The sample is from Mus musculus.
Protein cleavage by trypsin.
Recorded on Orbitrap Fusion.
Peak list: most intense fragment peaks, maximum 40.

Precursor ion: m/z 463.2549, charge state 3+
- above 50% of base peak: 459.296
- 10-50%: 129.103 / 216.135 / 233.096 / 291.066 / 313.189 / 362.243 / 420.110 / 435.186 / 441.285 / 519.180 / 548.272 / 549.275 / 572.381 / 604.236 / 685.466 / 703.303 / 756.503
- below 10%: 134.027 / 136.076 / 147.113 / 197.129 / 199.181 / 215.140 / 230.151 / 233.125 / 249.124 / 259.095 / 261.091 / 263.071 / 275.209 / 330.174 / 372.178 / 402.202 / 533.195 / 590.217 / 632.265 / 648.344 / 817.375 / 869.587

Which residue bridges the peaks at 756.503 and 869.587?
The residue mass of leucine or isoleucine (L/I) is 113.084, which matches the gap of 113.084.

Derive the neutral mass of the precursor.
Taking the proton mass 1.00728 off the m/z and then multiplying by 3 gives 1386.743 Da.

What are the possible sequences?
1) VC[+58.0055]EEIAIIPSKK: 0.99

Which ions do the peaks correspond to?
129.103 [y1-H2O]; 147.113 [y1]; 216.135 [int. SK]; 230.151 [y4++]; 233.096 [a2]; 259.095 [int. EE]; 261.091 [b2]; 263.071 [int. C[+58.0055]E-CO]; 275.209 [y2]; 291.066 [int. C[+58.0055]E]; 313.189 [int. PSK]; 362.243 [y3]; 372.178 [int. EEI]; 420.110 [int. C[+58.0055]EE]; 441.285 [y4-H2O]; 459.296 [y4]; 519.180 [b4]; 533.195 [int. C[+58.0055]EEI]; 572.381 [y5]; 632.265 [b5]; 685.466 [y6]; 703.303 [b6]; 756.503 [y7]; 869.587 [y8]

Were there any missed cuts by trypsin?
The missed-cleavage count is 1, with no cut after K11.

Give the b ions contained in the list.
b2, b4, b5 and b6.

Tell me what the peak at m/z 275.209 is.
Peak m/z 275.209 -> y2: the last 2 residues (KK), charge 1+.

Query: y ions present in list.
y1, y2, y3, y4, y5, y6, y7 and y8.